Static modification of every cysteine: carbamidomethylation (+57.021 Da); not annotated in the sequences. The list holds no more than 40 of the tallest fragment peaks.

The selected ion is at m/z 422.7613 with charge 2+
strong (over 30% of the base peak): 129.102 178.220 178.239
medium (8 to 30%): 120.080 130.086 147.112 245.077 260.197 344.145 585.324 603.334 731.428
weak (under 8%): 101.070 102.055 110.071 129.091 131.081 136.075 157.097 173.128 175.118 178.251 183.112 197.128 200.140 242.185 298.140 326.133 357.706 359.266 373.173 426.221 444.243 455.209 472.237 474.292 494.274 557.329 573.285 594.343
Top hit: IKEVDLK
Reliability: tentative
Alternatives: KIEDVLK (speculative); KLEDVLK (speculative)
Measured neutral mass: 843.508 Da
Peak labels under the best match: 147.11 is y1, 260.20 is y2, 474.29 is y4, 603.33 is y5, 731.43 is y6, 242.19 is b2, 585.32 is b5, 129.10 is y1-H2O, 130.09 is y1-NH3, 357.71 is y6-NH3^2, 557.33 is a5, 326.13 is int(EVD-H2O), 344.15 is int(EVD), 472.24 is int(KEVD), 102.06 is immonium E

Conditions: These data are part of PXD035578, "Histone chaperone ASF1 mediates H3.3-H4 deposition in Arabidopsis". Biological source: Arabidopsis thaliana. Recorded for this sample: strain: Col-0; method: IP-MS, 140 min gradient, Orbitrap. Digestion was done with trypsin. The method of fragmentation was HCD.